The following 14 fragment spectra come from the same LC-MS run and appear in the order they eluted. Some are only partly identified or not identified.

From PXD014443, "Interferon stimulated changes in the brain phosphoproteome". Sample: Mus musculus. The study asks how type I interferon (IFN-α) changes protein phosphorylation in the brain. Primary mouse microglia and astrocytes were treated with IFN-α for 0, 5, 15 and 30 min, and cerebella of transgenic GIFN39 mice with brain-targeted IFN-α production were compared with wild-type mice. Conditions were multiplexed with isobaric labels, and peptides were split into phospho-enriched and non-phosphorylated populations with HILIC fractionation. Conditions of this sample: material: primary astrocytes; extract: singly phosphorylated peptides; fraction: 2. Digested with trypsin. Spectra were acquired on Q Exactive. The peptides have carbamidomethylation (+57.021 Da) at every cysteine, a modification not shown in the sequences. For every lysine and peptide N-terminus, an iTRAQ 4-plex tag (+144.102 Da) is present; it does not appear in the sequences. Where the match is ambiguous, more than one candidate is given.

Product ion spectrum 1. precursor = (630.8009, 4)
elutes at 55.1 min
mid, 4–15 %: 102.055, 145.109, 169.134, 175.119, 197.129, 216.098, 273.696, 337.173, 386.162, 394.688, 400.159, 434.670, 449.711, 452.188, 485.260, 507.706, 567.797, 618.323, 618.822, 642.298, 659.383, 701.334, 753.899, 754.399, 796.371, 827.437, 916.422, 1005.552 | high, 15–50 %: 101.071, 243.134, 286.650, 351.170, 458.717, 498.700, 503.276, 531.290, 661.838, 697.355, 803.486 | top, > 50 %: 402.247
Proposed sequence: RDS(ph)SESQLASTESDKPTTGR
ID confidence: 95%
Alternative assignments: none found
Bond coverage: 10 of 19
Protein match: Protein ARK2N (Ark2n, Q8BH50)
Location: 64-83
Observed mass: 2519.174 Da
Peak identities:
m/z 101.07: immonium Q
m/z 102.06: immonium E
m/z 145.11: tag ion
m/z 175.12: y1
m/z 216.10: int. SQ
m/z 243.13: b3-H3PO4++
m/z 286.65: b4-H3PO4++
m/z 351.17: b5-H3PO4++
m/z 394.69: b6-H3PO4++
m/z 400.16: b5++
m/z 402.25: y6++
m/z 434.67: b6-H2O++
m/z 458.72: b7-H3PO4++
m/z 485.26: b3-H3PO4
m/z 498.70: b7-H2O++
m/z 503.28: y8++
m/z 507.71: b7++
m/z 531.29: y5
m/z 567.80: y9++
m/z 618.32: y10++
m/z 618.82: y10++ M+1
m/z 661.84: y11++
m/z 697.36: y12++
m/z 701.33: b5-H3PO4
m/z 753.90: y13++
m/z 754.40: y13++ M+1
m/z 803.49: y6
m/z 916.42: b7-H3PO4
m/z 1005.55: y8

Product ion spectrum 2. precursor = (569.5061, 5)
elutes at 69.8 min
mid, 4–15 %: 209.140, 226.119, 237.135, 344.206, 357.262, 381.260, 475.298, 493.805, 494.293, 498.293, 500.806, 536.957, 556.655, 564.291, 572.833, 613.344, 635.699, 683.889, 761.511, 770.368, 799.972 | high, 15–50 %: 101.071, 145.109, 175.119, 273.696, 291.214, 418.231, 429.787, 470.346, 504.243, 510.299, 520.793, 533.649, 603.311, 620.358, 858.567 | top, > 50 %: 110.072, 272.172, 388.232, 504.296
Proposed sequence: ATAPQTQHVS(ph)PMRQVEPPTKK
ID confidence: 65%
Alternative assignments: ATAPQT(ph)QHVSPMRQVEPPTKK, 25%
These differ only in where the modification sits.
Protein match: Elongation factor 1-delta (Eef1d, P57776)
Location: 124-144
Observed mass: 2842.494 Da
Peak identities for the first candidate:
m/z 101.07: immonium Q
m/z 110.07: immonium H
m/z 145.11: tag ion
m/z 273.70: y2-NH3++
m/z 291.21: y1
m/z 381.26: y4++
m/z 388.23: b3
m/z 429.79: y5++
m/z 533.65: y11+++
m/z 613.34: b5
m/z 761.51: y4
m/z 799.97: y11++
m/z 858.57: y5

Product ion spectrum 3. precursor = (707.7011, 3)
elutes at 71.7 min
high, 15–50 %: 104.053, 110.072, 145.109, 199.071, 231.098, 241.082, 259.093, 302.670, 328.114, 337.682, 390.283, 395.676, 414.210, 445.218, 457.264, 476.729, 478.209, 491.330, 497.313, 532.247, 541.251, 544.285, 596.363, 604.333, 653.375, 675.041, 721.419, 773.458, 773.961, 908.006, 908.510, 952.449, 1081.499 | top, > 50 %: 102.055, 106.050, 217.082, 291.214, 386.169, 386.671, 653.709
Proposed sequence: AM(ox)DAT(ph)LSPTKTETVK
ID confidence: 70%
Alternative assignments: AM(ox)DATLS(ph)PTKTETVK, 25%
These differ only in where the modification sits.
Protein match: Microtubule-actin cross-linking factor 1, isoforms 1/2/3/4 (Macf1, Q9QXZ0)
Location: 4452-4466
Observed mass: 2120.081 Da
Peak identities for the first candidate:
m/z 102.06: immonium E
m/z 104.05: immonium M
m/z 145.11: tag ion
m/z 291.21: y1
m/z 390.28: y2
m/z 414.21: b3-CH4SO
m/z 478.21: b3
m/z 491.33: y3
m/z 497.31: y6++
m/z 596.36: y8++
m/z 675.04: prec-H3PO4+++
m/z 721.42: y5
m/z 773.46: y12-H3PO4++
m/z 773.96: y12-H3PO4++ M+1

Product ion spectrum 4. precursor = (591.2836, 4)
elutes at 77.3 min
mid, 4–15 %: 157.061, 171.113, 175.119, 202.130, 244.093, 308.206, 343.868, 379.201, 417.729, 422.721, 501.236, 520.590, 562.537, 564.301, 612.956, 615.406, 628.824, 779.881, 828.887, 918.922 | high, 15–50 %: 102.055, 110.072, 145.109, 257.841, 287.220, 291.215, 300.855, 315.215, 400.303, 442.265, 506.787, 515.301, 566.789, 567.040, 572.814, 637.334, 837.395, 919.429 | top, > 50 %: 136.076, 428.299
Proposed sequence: GLLYDS(ph)SEEDEERPARK
ID confidence: 55%
Alternative assignments: GLLYDSS(ph)EEDEERPARK, 40%
These differ only in where the modification sits.
Protein match: DNA replication licensing factor MCM2 (Mcm2, P97310)
Location: 134-150
Observed mass: 2361.105 Da
Peak identities for the first candidate:
m/z 102.06: immonium E
m/z 136.08: immonium Y
m/z 145.11: tag ion
m/z 202.13: b1
m/z 257.84: y5+++
m/z 287.22: a2
m/z 291.22: y1
m/z 300.86: y6+++
m/z 308.21: y4++
m/z 315.22: b2
m/z 343.87: y7+++
m/z 400.30: a3
m/z 428.30: b3
m/z 442.27: y6-NH3++
m/z 506.79: y7-NH3++
m/z 515.30: y7++
m/z 564.30: y8-NH3++
m/z 566.79: prec-H3PO4++++
m/z 567.04: prec-H3PO4++++ M+1
m/z 572.81: y8++
m/z 615.41: y4
m/z 628.82: y9-NH3++
m/z 637.33: y9++
m/z 779.88: y12-H3PO4++
m/z 837.40: y13-H3PO4++
m/z 918.92: y14-H3PO4++

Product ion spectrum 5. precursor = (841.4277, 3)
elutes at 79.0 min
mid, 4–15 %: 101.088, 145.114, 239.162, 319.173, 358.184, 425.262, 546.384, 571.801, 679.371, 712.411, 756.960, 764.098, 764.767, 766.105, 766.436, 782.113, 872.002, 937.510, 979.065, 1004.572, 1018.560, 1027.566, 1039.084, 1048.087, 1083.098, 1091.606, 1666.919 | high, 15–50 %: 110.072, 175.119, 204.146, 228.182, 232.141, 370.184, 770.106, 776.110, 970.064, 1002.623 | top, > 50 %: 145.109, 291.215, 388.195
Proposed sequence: SSS(ph)PVTELTARS(ph)PVKQDK
ID confidence: 80%
Alternative assignments: SSS(ph)PVTELT(ph)ARSPVKQDK, 10%
These differ only in where the modification sits.
Protein match: Serine/arginine repetitive matrix protein 2 (Srrm2, Q8BTI8)
Location: 1066-1083
Observed mass: 2521.261 Da
Peak identities for the first candidate:
m/z 145.11: tag ion
m/z 204.15: a1
m/z 232.14: b1
m/z 291.22: y1
m/z 319.17: b2
m/z 388.20: b3-H3PO4
m/z 712.41: int. PVKQD
m/z 756.96: y11-H3PO4++
m/z 872.00: y13-H3PO4++
m/z 970.06: y15-H3PO4++
m/z 1002.62: y6

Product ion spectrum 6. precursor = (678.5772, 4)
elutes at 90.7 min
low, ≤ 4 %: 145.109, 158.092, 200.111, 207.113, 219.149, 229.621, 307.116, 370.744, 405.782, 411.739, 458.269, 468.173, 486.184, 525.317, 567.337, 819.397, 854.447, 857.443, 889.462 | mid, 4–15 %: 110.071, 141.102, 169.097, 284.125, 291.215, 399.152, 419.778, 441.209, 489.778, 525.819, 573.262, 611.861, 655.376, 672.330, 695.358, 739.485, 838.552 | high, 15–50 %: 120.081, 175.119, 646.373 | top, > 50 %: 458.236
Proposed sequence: RKPS(ph)VPDTASPADDSFVDPGER
ID confidence: 99%
Alternative assignments: none found
Bond coverage: 5 of 21
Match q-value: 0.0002
Protein match: SH2/SH3 adapter protein Nck1 (Nck1, Q99M51)
Location: 82-103
Observed mass: 2710.280 Da
Peak identities:
m/z 120.08: immonium F
m/z 141.10: int. PA-CO
m/z 145.11: tag ion
m/z 158.09: y1-NH3
m/z 169.10: int. PA
m/z 175.12: y1
m/z 229.62: y4++
m/z 284.13: int. PAD
m/z 399.15: int. PADD
m/z 419.78: b5-H3PO4++
m/z 441.21: y4-NH3
m/z 458.24: y4
m/z 486.18: int. PADDS
m/z 525.82: b7-H3PO4++
m/z 573.26: y5
m/z 611.86: b9-H3PO4++
m/z 655.38: b10-H3PO4++
m/z 672.33: y6
m/z 695.36: b10-H2O++
m/z 739.49: b4-H3PO4
m/z 819.40: y7
m/z 838.55: b5-H3PO4
m/z 854.45: b14-H3PO4++

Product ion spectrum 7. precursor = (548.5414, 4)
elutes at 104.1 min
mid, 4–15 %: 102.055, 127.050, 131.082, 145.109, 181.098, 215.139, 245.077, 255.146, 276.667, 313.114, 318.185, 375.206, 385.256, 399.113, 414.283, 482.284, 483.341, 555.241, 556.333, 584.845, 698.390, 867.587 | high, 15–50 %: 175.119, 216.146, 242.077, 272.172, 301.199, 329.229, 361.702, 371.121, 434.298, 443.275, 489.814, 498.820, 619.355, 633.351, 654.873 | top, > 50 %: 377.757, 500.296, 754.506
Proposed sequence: AINGPTSAS(ph)GDEIPKLPR
ID confidence: 98%
Alternative assignments: none found
Bond coverage: 13 of 17
Protein match: RNA-binding protein FXR1 (Fxr1, Q61584)
Location: 635-652
Observed mass: 2190.136 Da
Peak identities:
m/z 102.06: immonium E
m/z 145.11: tag ion
m/z 175.12: y1
m/z 216.15: b1
m/z 245.08: int. DE
m/z 255.15: y2-NH3
m/z 272.17: y2
m/z 329.23: b2
m/z 377.76: y5++
m/z 385.26: y3
m/z 434.30: y6++
m/z 443.28: b3
m/z 482.28: b4-H2O
m/z 483.34: int. IPK
m/z 489.81: y7-H2O++
m/z 498.82: y7++
m/z 500.30: b4
m/z 556.33: y8++
m/z 584.85: y9++
m/z 619.36: y10-H3PO4++
m/z 654.87: y11-H3PO4++
m/z 698.39: b6
m/z 754.51: y5
m/z 867.59: y6

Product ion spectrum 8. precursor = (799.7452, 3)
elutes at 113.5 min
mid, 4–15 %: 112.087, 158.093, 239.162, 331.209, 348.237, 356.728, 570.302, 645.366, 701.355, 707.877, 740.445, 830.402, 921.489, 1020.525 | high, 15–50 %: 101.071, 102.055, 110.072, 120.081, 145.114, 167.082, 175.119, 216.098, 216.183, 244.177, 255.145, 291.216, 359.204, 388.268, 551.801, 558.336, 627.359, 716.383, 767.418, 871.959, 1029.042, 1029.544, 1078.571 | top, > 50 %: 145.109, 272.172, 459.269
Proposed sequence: VSQVSLES(ph)LEKENVQSPR
ID confidence: 65%
Alternative assignments: VSQVSLESLEKENVQS(ph)PR, 20%
These differ only in where the modification sits.
Protein match: Nestin (Nes, Q6P5H2)
Location: 879-896
Observed mass: 2396.214 Da
Peak identities for the first candidate:
m/z 101.07: immonium Q
m/z 102.06: immonium E
m/z 112.09: immonium R-NH3
m/z 145.11: tag ion
m/z 158.09: y1-NH3
m/z 175.12: y1
m/z 216.10: int. SQ
m/z 216.18: a1
m/z 244.18: b1
m/z 255.15: y2-NH3
m/z 272.17: y2
m/z 331.21: b2
m/z 359.20: y3
m/z 459.27: b3
m/z 558.34: b4
m/z 627.36: b5-H2O
m/z 645.37: b5
m/z 740.45: b6-H2O

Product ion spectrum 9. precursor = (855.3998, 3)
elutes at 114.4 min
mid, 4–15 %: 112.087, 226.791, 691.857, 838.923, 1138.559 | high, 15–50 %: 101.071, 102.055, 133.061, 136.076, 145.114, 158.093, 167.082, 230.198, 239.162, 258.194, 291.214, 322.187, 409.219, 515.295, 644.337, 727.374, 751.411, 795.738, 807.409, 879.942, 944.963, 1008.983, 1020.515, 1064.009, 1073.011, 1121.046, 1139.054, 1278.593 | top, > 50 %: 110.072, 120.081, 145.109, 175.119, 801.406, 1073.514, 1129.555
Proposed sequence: LQEEM(ox)LQREEAES(ph)TLQSFR
ID confidence: 95%
Alternative assignments: none found
Bond coverage: 7 of 18
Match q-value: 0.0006
Protein match: Vimentin (Vim, P20152)
Location: 189-207
Observed mass: 2563.178 Da
Peak identities:
m/z 101.07: immonium Q
m/z 102.06: immonium E
m/z 112.09: immonium R-NH3
m/z 120.08: immonium F
m/z 145.11: tag ion
m/z 158.09: y1-NH3
m/z 175.12: y1
m/z 230.20: a1
m/z 258.19: b1
m/z 322.19: y2
m/z 409.22: y3
m/z 515.30: b3
m/z 644.34: b4
m/z 727.37: b5-CH4SO
m/z 751.41: y6
m/z 1020.52: y9-H3PO4
m/z 1073.01: b17-H3PO4++
m/z 1073.51: b17-H3PO4++ M+1
m/z 1278.59: y11-H3PO4

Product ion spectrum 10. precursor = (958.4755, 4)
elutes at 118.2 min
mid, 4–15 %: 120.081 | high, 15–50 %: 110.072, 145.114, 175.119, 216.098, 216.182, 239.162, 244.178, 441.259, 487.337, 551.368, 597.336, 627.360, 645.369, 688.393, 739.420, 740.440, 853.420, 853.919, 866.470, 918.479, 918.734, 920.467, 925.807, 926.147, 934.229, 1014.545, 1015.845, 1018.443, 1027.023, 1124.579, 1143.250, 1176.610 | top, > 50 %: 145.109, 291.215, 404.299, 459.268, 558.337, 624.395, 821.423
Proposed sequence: VSQVSLESLEKENVQS(ph)PRYLEEDDHM(ox)IK
ID confidence: 85%
Alternative assignments: none found
Bond coverage: 9 of 27
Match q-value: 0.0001
Protein match: Nestin (Nes, Q6P5H2)
Location: 879-906
Observed mass: 3829.873 Da
Peak identities:
m/z 110.07: immonium H
m/z 145.11: tag ion
m/z 216.10: int. SQ
m/z 216.18: a1
m/z 244.18: b1
m/z 291.22: y1
m/z 404.30: y2
m/z 441.26: b3-H2O
m/z 459.27: b3
m/z 487.34: y3-CH4SO
m/z 558.34: b4
m/z 624.40: y4-CH4SO
m/z 627.36: b5-H2O
m/z 645.37: b5
m/z 688.39: y4
m/z 739.42: y5-CH4SO
m/z 740.44: b6-H2O
m/z 821.42: y12-CH4SO++
m/z 853.42: y12++
m/z 853.92: y12++ M+1
m/z 866.47: b13++
m/z 1014.55: b16-H3PO4++

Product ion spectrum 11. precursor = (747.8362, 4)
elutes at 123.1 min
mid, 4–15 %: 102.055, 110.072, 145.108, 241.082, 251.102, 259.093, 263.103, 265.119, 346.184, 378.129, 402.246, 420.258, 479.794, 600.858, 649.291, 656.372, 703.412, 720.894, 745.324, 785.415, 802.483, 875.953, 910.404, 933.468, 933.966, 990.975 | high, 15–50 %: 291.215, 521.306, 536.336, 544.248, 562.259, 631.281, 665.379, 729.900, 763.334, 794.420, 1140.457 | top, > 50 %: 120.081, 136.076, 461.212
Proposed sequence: GSGDTSNFDDYEEEEIRVS(ph)ITEK
ID confidence: 98%
Alternative assignments: none found
Bond coverage: 10 of 22
Protein match: cAMP-dependent protein kinase catalytic subunit beta (Prkacb, P68181)
Location: 321-343
Observed mass: 2987.316 Da
Peak identities:
m/z 102.06: immonium E
m/z 120.08: immonium F
m/z 136.08: immonium Y
m/z 145.11: tag ion
m/z 241.08: int. EE-H2O
m/z 259.09: int. EE
m/z 263.10: int. FD
m/z 291.22: y1
m/z 346.18: b3
m/z 378.13: int. FDD
m/z 402.25: y2-H2O
m/z 420.26: y2
m/z 461.21: b4
m/z 479.79: y7-H3PO4++
m/z 521.31: y3
m/z 536.34: y8-H3PO4++
m/z 544.25: b5-H2O
m/z 562.26: b5
m/z 600.86: y9-H3PO4++
m/z 631.28: b6-H2O
m/z 649.29: b6
m/z 665.38: y10-H3PO4++
m/z 703.41: y5-H3PO4
m/z 729.90: y11-H3PO4++
m/z 745.32: b7-H2O
m/z 763.33: b7
m/z 794.42: y12-H3PO4++
m/z 802.48: y6-H3PO4
m/z 875.95: y13-H3PO4++
m/z 910.40: b8
m/z 933.47: y14-H3PO4++
m/z 933.97: y14-H3PO4++ M+1
m/z 990.98: y15-H3PO4++
m/z 1140.46: b10

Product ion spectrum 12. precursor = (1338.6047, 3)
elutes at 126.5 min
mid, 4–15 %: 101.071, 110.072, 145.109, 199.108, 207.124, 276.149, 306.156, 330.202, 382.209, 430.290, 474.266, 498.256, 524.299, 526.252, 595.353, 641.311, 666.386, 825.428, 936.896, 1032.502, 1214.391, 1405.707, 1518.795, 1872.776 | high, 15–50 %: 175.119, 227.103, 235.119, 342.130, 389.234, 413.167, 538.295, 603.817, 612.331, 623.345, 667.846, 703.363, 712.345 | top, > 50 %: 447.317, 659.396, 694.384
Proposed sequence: MLPHAPGVQMQAIPEDAIPEES(ph)GDEDEEDPDKR
ID confidence: 90%
Alternative assignments: none found
Bond coverage: 14 of 32
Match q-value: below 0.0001
Protein match: Histone deacetylase 1 (Hdac1, O09106)
Location: 372-404
Observed mass: 4012.792 Da
Peak identities:
m/z 101.07: immonium Q
m/z 110.07: immonium H
m/z 145.11: tag ion
m/z 175.12: y1
m/z 199.11: int. PE-CO
m/z 207.12: int. PH-CO
m/z 227.10: int. PE
m/z 235.12: int. PH
m/z 276.15: b1
m/z 306.16: int. PHA
m/z 330.20: y4++
m/z 342.13: int. PED
m/z 382.21: int. PGVQ
m/z 389.23: b2
m/z 413.17: int. PEDA
m/z 430.29: y2-NH3
m/z 447.32: y2
m/z 474.27: b8++
m/z 526.25: int. PEDAI
m/z 538.30: b9++
m/z 595.35: a4
m/z 603.82: b10++
m/z 623.35: b4
m/z 641.31: int. PGVQMQ
m/z 659.40: y4
m/z 666.39: a5
m/z 667.85: b11++
m/z 694.38: b5
m/z 703.36: b12++
m/z 936.90: y15-H3PO4++
m/z 1032.50: y7
m/z 1405.71: b12
m/z 1518.80: b13
m/z 1872.78: y15-H3PO4

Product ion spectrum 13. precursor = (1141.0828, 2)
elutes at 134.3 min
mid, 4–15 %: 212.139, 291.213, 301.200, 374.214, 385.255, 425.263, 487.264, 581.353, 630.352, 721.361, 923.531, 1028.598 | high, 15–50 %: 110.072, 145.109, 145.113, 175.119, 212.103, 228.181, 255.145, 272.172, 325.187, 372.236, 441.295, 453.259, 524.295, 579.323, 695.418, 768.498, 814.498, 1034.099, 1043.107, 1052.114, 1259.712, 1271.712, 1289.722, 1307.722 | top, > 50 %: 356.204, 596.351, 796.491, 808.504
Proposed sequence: AAS(ph)PAKPSS(ph)LDLVPNLPR
ID confidence: 55%
Alternative assignments: AAS(ph)PAKPS(ph)SLDLVPNLPR, 40%
These differ only in where the modification sits.
Protein match: Synaptopodin (Synpo, Q8CC35)
Location: 831-848
Observed mass: 2280.151 Da
Peak identities for the first candidate:
m/z 145.11: tag ion
m/z 175.12: y1
m/z 212.10: int. PN
m/z 255.15: y2-NH3
m/z 272.17: y2
m/z 325.19: int. PNL
m/z 356.20: b3-H3PO4
m/z 385.26: y3
m/z 441.30: int. PAK
m/z 453.26: b4-H3PO4
m/z 524.30: b5-H3PO4
m/z 579.32: y5-NH3
m/z 596.35: y5
m/z 695.42: y6
m/z 796.49: b6-H3PO4
m/z 808.50: y7
m/z 923.53: y8
m/z 1289.72: y12-H3PO4

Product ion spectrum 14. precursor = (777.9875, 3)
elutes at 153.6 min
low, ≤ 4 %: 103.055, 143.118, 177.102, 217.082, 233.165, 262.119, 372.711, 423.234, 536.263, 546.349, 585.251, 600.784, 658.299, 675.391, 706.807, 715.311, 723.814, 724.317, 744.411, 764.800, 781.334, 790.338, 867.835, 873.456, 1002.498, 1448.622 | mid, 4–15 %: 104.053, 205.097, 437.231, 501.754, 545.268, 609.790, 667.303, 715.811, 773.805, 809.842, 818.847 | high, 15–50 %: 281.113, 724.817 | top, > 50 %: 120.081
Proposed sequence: KEES(ph)EESEDDMGFGLFD
ID confidence: 99%
Alternative assignments: none found
Bond coverage: 5 of 16
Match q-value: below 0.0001
Protein match: Large ribosomal subunit protein P1 (Rplp1, P47955)
Location: 98-114
Observed mass: 2330.941 Da
Peak identities:
m/z 104.05: immonium M
m/z 120.08: immonium F
m/z 177.10: int. GF-CO
m/z 205.10: int. GF
m/z 217.08: int. ES
m/z 262.12: int. GFG
m/z 281.11: y2
m/z 372.71: b4-H3PO4++
m/z 437.23: b5-H3PO4++
m/z 501.75: b6-H3PO4++
m/z 545.27: b7-H3PO4++
m/z 546.35: b2
m/z 585.25: b7-H2O++
m/z 609.79: b8-H3PO4++
m/z 667.30: b9-H3PO4++
m/z 675.39: b3
m/z 724.82: b10-H3PO4++
m/z 744.41: b4-H3PO4
m/z 764.80: b10-H2O++
m/z 773.81: b10++
m/z 790.34: b11-H3PO4++
m/z 818.85: b12-H3PO4++
m/z 867.84: b12++
m/z 873.46: b5-H3PO4
m/z 1002.50: b6-H3PO4
m/z 1448.62: b10-H3PO4